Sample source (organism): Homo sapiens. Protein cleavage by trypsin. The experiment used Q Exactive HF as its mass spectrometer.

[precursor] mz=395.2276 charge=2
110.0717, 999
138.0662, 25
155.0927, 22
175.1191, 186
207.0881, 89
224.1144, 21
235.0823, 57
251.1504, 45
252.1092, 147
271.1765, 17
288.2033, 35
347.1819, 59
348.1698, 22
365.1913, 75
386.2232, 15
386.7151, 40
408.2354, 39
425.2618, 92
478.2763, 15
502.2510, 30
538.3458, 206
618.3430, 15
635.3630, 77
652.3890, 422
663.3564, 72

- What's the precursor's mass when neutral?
  M = (m/z − 1.00728) × 2 = 788.441 Da.

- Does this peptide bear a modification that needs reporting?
  Modifications to report: none.

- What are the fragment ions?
  110.0717  immonium H
175.1191  y1
252.1092  int GHG
271.1765  y2-NH3
288.2033  y2
365.1913  int GHGL
386.2232  parent-H2O^2+
386.7151  parent-NH3^2+
502.2510  b5
635.3630  y6-NH3
652.3890  y6

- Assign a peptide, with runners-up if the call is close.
  #1 HGHGLLR (90%)

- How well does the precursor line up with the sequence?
  Against the calculated m/z of 395.2276, the error is +0.1 ppm.

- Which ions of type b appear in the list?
  b5.